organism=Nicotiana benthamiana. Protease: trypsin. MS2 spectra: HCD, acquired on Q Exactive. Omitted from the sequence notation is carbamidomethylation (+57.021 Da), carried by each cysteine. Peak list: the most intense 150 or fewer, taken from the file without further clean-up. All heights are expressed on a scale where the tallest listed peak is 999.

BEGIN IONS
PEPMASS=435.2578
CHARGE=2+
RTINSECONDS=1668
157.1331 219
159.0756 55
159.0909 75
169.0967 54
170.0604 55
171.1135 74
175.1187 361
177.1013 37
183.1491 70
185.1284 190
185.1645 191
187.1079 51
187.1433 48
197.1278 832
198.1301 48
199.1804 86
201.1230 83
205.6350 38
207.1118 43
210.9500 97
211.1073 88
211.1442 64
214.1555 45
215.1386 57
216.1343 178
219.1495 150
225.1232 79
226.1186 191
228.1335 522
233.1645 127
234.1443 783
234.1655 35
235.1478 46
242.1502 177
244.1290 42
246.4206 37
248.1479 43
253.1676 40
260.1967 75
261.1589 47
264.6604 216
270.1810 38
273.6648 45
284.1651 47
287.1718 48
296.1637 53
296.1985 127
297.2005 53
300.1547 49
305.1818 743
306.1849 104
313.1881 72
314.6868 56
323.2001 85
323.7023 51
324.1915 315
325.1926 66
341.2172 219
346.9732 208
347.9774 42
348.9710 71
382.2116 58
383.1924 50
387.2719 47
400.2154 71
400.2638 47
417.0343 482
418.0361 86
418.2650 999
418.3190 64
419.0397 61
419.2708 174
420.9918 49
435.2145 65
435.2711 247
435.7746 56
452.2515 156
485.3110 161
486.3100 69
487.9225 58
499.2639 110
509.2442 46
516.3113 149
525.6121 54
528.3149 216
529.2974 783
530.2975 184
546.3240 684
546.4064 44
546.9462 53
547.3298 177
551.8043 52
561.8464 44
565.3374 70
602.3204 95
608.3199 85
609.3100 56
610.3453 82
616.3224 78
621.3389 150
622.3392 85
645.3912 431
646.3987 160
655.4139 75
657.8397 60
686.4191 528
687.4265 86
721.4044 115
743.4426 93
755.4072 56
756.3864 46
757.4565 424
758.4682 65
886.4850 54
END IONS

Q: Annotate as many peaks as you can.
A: y2 +SK 234.1443, y3 +A 305.1818, y4 +L 418.2650, y5 +Q 546.3240, y5^2+ 273.6648, y6 +V 645.3912, y6^2+ 323.2001, b2 +(pyro)-QI 225.1232, b3 +V 324.1915, b4 +Q 452.2515, b5 +L 565.3374, y2-18 216.1343, y3-18 287.1718, y4-17^2+ 201.1230, y5-18 528.3149, y5-17 529.2974, y5-18^2+ 264.6604, y6-17^2+ 314.6868, b2-18 207.1118, a2 197.1278, a3 296.1985, internal AS 159.0756, internal VQ 228.1335, internal QLA 313.1881, internal IVQ 341.2172, internal QLAS 400.2154, a2 isotope 198.1301, y2 isotope 235.1478, a3 isotope 297.2005, y3 isotope 306.1849, y6^2+ isotope 323.7023, b3 isotope 325.1926, y4 isotope 419.2708, y5-17 isotope 530.2975, y5 isotope 547.3298, y6 isotope 646.3987

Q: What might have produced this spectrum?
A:
1) (pyro)-QIVQLASK 0.99
Probable second peptide in the scan: IAGLEVLR (2+, m/z 435.77): y1 175.1187, b2 185.1284, b3 242.1502, y3 387.2719, y4 516.3113, y6 686.4191, y7 757.4565